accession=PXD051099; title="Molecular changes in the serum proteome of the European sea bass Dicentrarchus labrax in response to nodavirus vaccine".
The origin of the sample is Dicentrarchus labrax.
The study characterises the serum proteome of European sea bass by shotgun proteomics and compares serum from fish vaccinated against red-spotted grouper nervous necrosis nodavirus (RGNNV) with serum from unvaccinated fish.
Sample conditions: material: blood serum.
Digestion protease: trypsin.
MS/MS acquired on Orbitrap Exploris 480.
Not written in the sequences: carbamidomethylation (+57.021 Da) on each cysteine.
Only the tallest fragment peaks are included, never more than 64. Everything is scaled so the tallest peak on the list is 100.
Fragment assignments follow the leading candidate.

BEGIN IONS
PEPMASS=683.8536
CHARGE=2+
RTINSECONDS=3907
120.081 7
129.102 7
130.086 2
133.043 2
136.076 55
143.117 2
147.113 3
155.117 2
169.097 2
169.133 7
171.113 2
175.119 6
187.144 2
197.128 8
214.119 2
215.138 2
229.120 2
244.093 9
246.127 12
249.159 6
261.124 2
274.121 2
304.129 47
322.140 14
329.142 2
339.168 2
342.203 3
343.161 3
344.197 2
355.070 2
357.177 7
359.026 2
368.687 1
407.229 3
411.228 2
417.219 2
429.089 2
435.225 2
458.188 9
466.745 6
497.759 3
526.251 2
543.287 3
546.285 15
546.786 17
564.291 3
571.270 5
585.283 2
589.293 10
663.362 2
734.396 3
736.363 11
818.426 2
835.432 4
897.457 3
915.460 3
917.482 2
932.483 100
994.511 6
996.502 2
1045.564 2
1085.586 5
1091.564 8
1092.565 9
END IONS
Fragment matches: 175.119 = y1; 589.293 = y5; 736.363 = y6; 368.687 = y6^2; 835.432 = y7; 932.483 = y8; 466.745 = y8^2; 1045.564 = y9; 322.140 = b3; 435.225 = b4; 915.460 = y8-17; 304.129 = b3-18; 407.229 = a4; 169.133 = int. PV-28; 197.128 = int. PV; 344.197 = int. PVF; 120.081 = Imm-F; 136.076 = Imm-Y
Proposed sequence: GTYIPVFPTSER - 99%
Mods: none | Molecular formula: C63H95N15O19 | Mass error: -0.2 ppm | Explained intensity: 61% | Cleavages seen: 6 of 11 | Organism: Dicentrarchus labrax | Measured neutral mass: 1365.693 Da | Residues the ladder does not order: G1-Y3, P8-E11